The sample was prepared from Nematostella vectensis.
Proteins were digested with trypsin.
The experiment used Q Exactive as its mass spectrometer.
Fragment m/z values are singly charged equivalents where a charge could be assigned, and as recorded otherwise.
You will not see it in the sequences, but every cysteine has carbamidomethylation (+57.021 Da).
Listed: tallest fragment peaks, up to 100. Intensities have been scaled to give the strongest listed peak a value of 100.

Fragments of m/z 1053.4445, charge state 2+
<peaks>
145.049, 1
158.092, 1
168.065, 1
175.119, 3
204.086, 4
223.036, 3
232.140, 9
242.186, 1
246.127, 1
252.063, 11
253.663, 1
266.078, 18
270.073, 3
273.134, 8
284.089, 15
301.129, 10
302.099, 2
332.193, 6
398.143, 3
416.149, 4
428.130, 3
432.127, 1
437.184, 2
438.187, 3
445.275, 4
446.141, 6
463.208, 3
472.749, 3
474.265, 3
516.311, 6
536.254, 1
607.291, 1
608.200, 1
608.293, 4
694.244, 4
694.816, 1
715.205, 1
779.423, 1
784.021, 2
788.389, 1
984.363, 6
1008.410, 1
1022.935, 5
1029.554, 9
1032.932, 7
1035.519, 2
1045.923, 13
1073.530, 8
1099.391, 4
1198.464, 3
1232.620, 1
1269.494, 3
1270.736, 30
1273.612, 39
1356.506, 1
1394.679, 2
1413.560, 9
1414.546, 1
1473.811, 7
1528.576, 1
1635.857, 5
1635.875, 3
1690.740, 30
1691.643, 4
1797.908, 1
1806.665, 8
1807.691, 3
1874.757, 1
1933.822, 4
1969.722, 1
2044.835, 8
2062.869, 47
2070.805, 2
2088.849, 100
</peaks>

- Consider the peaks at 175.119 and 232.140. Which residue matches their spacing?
  The peaks are 57.021 apart, matching glycine (G) with residue mass 57.021.

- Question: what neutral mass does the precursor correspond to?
  2104.874 Da, from (m/z − 1.00728) × 2.

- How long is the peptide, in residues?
  18 residues long.

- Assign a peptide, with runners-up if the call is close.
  {"(+43.01)-EQDACADAEERNAELEGR": "90%"}

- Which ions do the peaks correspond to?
  y1-NH3 (158.09); y1 (175.12); y2 (232.14); b2-NH3 (284.09); b3 (416.15); y4 (474.27); y12(2+) (694.82); y7 (788.39); y9 (1073.53); y11 (1273.61); b12-H2O (1414.55); y15 (1690.74); b16 (1874.76); y17 (1933.82)

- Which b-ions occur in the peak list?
  b3 and b16.

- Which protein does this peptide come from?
  Myosin motor domain-containing protein (NEMVEDRAFT_v1g60683, A7RUF8), residues 176 to 193.

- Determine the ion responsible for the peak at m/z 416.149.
  The annotation at m/z 416.149 is b3, which stands for the first 3 residues (EQD), charge 1+.

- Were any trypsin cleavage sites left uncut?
  Cleavage did not occur after R11; the total is 1.